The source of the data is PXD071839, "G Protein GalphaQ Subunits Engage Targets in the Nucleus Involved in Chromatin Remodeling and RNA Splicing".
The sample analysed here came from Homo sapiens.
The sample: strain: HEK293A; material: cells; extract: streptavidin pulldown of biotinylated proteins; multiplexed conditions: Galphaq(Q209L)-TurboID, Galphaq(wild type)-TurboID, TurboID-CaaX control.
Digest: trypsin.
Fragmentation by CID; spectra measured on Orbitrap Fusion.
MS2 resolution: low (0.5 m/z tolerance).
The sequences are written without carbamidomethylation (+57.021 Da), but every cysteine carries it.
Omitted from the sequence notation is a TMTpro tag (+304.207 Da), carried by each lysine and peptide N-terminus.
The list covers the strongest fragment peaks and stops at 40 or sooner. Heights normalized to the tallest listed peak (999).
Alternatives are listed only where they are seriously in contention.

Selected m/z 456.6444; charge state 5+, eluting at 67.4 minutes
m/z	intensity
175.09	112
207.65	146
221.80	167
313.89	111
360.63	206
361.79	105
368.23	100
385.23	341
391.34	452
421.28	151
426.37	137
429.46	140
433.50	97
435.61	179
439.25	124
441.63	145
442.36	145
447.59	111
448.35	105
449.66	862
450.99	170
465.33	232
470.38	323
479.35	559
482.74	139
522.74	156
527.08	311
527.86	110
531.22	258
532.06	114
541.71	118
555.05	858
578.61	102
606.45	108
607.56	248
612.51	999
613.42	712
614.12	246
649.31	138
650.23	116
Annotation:
- y1+, 175.09
- y4++, 426.37
- y7++, 555.05
- y8++, 612.51
- b1+, 442.36
- b1++, 221.80
- b5++, 479.35
- b7+++, 391.34
Assignment: HSQYHVDGSLEKDR - 95%
Theoretical neutral mass: 2278.1951 Da
Intensity explained: 34%
Bond coverage: 6 of 13
Source protein: Serine/threonine-protein phosphatase PGAM5, mitochondrial (PGAM5, Q96HS1)
Position in protein: 105-118
Observed mass: 2278.186 Da
Order not fixed by the main ion series: S2-H5, G8-L10, E11-D13